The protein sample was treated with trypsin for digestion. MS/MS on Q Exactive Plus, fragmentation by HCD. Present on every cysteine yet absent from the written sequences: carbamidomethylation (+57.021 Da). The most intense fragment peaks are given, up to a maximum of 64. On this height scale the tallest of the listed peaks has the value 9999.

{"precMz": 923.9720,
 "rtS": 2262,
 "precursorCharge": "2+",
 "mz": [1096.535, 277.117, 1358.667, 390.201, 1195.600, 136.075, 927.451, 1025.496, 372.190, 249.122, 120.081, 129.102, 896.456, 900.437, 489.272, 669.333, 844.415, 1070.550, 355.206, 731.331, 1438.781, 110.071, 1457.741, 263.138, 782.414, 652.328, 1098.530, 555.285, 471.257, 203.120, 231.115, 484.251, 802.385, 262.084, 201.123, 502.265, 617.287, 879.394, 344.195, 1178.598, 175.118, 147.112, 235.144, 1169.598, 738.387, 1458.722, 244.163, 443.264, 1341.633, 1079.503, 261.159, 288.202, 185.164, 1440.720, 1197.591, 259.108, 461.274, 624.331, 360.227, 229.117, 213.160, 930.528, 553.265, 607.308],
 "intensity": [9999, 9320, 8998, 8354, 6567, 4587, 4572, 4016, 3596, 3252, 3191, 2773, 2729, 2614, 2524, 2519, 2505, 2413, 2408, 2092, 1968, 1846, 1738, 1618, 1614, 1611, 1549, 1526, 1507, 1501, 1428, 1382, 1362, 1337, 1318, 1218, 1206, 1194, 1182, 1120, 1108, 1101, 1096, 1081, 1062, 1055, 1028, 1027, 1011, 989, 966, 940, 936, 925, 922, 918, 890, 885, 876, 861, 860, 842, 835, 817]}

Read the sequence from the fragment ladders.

A precursor at m/z 923.9720 with charge 2+ means a neutral mass of 1845.929 Da.

From the C-terminus, the y series, with water plus one proton (19.018) as its origin:
y1 147.112: +128.094 = K
y3 355.206: +208.094 = perhaps A + H (order unknown)
y4 484.251: +129.045 = E
y5 555.285: +71.034 = A
y6 669.333: +114.048 = N
y7 782.414: +113.081 = L/I
y8 896.456: +114.042 = N
y9 1025.496: +129.040 = E
y10 1096.535: +71.039 = A
y11 1195.600: +99.065 = V
y12 1358.667: +163.067 = Y
y13 1457.741: +99.074 = V
Step from the last y ion to MH+: 389.20 = a stretch that the mass alone does not identify

The b-ion series, read from the N-terminus, with a start of 1.007 (one proton):
b2 277.117: +276.110 = perhaps E + F (order unknown)
b3 390.201: +113.084 = L/I
b4 489.272: +99.071 = V
b5 652.328: +163.056 = Y
b 1178.598: +526.270 = a stretch that the mass alone does not identify

From these steps alone: {276.110}LVYVAENLNAE{208.094}K. L stands for leucine or isoleucine, which have the same mass.

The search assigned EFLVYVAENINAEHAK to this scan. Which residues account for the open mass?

The gap of 276.110 is EF, calculated 276.111.
The gap of 208.094 is HA, calculated 208.096.
Whole peptide: calculated 1845.926 Da, measured 1845.929.

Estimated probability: 99%
Peak assignments:
147.112 y1
355.206 y3
484.251 y4
555.285 y5
669.333 y6
782.414 y7
896.456 y8
1025.496 y9
1096.535 y10
1195.600 y11
1358.667 y12
1457.741 y13
277.117 b2
390.201 b3
489.272 b4
652.328 b5
1178.598 b10
129.102 y1-18
201.123 y2-17
1079.503 y10-17
1341.633 y12-17
1440.720 y13-17
259.108 b2-18
372.190 b3-18
471.257 b4-18
249.122 a2
461.274 a4
185.164 LV-28 internal
213.160 LV internal
235.144 VY-28 internal
261.159 FL internal
263.138 VY internal
360.227 FLV internal
110.071 immonium H
120.081 immonium F
136.075 immonium Y